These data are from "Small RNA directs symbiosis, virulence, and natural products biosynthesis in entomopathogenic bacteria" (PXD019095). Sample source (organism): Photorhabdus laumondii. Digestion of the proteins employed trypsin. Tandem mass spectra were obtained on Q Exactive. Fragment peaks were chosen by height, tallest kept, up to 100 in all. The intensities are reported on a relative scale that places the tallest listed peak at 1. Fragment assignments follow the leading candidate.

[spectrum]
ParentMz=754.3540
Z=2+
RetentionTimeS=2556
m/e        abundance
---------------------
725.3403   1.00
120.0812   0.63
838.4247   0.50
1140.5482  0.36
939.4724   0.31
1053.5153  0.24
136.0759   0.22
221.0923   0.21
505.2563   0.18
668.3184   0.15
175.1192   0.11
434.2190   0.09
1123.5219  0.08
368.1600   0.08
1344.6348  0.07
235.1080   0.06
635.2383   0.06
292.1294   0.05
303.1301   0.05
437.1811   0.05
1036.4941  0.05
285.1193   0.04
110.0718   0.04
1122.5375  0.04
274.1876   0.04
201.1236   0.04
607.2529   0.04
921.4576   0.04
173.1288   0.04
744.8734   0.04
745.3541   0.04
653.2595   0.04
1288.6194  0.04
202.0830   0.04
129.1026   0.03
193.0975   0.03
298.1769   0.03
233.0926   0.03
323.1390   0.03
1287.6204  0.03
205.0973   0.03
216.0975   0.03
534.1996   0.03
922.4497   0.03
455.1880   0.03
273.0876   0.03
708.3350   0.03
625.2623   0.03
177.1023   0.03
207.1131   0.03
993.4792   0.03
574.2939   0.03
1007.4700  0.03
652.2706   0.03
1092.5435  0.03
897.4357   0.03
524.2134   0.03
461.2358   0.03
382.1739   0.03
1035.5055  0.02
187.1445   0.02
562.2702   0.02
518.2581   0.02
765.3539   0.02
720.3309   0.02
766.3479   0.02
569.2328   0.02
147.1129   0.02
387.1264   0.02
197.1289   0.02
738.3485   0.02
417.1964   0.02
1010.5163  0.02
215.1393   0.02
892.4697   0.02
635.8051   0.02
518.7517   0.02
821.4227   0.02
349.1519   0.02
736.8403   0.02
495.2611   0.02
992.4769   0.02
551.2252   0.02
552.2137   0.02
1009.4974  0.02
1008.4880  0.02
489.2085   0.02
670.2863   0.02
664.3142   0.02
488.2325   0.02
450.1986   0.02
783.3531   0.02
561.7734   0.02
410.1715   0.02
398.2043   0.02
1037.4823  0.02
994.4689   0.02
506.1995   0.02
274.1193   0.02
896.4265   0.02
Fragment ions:
175.1192 → y1 +R
274.1876 → y2 +V
434.2190 → y3 +C(+57.02)
505.2563 → y4 +A
668.3184 → y5 +Y
725.3403 → y6 +G
838.4247 → y7 +L
939.4724 → y8 +T
1053.5153 → y9 +N
1140.5482 → y10 +S
1287.6204 → y11 +F
1344.6348 → y12 +G
221.0923 → b2 +YG
368.1600 → b3 +F
455.1880 → b4 +S
569.2328 → b5 +N
670.2863 → b6 +T
417.1964 → y3-17
488.2325 → y4-17
921.4576 → y8-18
922.4497 → y8-17
461.2358 → y8-18(2+)
1035.5055 → y9-18
1036.4941 → y9-17
518.2581 → y9-18(2+)
518.7517 → y9-17(2+)
1122.5375 → y10-18
1123.5219 → y10-17
561.7734 → y10-18(2+)
664.3142 → y12-17(2+)
437.1811 → b4-18
551.2252 → b5-18
552.2137 → b5-17
652.2706 → b6-18
653.2595 → b6-17
765.3539 → b7-18
766.3479 → b7-17
193.0975 → a2
745.3541 → prec-18(2+)
177.1023 → int. GF-28
187.1445 → int. TL-28
197.1289 → int. TL-18
202.0830 → int. SN
205.0973 → int. GF
207.1131 → int. FS-28
215.1393 → int. TL
216.0975 → int. NT
235.1080 → int. FS
274.1193 → int. GFS-18
285.1193 → int. SNT-18
292.1294 → int. GFS
303.1301 → int. SNT
349.1519 → int. FSN
450.1986 → int. FSNT
120.0812 → F immonium
136.0759 → Y immonium
1037.4823 → y9-17 isotope
1288.6194 → y11 isotope
Candidate: YGFSNTLGYAC(+57.02)VR
Chance of being right: 0.99
Next best: nothing close
Modifications: carbamidomethylation on C11; Chemical formula: C67H98N18O20S; Calculated mass: 1506.6925 Da; Precursor error: +0.6 ppm; Explained intensity: 83%; Bond coverage: 12 of 12; Neutral mass: 1506.693 Da; Residues the ladder does not order: none